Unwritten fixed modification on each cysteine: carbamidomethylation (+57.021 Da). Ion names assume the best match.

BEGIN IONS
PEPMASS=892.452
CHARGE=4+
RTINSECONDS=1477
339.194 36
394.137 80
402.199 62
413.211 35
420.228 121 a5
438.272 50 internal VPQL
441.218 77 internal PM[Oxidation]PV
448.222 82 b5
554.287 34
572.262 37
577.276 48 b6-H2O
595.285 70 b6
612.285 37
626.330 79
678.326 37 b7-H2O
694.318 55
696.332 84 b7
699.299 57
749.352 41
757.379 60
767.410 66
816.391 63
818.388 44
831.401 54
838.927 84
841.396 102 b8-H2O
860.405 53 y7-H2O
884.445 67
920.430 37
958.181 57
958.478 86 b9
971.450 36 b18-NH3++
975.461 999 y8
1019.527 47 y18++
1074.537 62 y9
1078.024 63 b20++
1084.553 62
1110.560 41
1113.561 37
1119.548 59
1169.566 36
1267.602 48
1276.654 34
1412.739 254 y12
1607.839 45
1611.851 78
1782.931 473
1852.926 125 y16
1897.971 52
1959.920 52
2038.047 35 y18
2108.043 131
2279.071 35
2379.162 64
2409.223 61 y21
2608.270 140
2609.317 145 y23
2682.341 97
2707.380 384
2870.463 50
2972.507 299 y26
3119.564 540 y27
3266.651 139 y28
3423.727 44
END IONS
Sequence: AASAFFTYVSLNQEGKPM[Oxidation]PVPQLVPETEDEKK [fairly high, 90%]
Elemental formula: C160H248N38O52S
Explained intensity: 54%
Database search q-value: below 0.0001
Protein's organism: Mus musculus
Order not fixed by the main ion series: A1-A4, Y8-V9, S10-L11, N12-E14, G15-K16, P17-V20, P21-L23, P25-K32

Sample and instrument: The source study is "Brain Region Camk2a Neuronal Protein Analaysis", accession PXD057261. Sample origin: Mus musculus. The sample: extract: BONCAT-labelled protein enrichment (DBCO beads). Protease used: trypsin. Spectra were acquired on timsTOF Pro.